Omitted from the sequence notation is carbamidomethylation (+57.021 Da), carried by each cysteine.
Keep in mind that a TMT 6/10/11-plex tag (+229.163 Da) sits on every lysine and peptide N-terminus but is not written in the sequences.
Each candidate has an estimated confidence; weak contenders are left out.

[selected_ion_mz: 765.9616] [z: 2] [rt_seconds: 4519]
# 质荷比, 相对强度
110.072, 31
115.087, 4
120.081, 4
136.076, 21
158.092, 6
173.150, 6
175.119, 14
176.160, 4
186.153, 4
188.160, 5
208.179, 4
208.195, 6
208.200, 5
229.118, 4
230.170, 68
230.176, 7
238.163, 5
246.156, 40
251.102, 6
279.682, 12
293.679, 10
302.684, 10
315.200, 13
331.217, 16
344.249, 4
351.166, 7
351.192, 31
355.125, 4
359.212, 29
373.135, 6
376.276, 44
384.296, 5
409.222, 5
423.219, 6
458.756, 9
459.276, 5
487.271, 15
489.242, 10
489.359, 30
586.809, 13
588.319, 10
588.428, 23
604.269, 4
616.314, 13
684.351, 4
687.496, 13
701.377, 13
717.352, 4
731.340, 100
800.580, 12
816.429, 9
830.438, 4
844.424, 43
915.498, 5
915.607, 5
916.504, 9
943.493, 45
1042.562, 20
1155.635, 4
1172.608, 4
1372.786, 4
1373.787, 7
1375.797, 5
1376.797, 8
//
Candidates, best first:
* EQEDIVVLK | high, 99%
Mods: only the fixed ones | Calculated monoisotopic mass: 1529.9071 Da | Error: +1.0 ppm | Explained intensity: 59% | Cleavages seen: 8 of 8 | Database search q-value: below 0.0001 | Protein's organism: Homo sapiens | Residues whose order the peaks leave open: none
What each peak is: y1 at 376.28; y2 at 489.36; y3 at 588.43; y4 at 687.50; y4^2 at 344.25; y5 at 800.58; y6 at 915.61; b1 at 359.21; b2 at 487.27; b3 at 616.31; b4 at 731.34; b5 at 844.42; b6 at 943.49; b7 at 1042.56; b8 at 1155.64; a1 at 331.22; a2 at 459.28; a3 at 588.32; a5 at 816.43; a6 at 915.50; int. DI at 229.12; int. QED-H2O at 355.13; int. QED at 373.14; intact tag at 230.17

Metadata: Species: Homo sapiens. The sample: run type: fraction series; material: cells; fraction: 2. enzyme=trypsin. The instrument was Q Exactive HF, and the fragmentation method was HCD.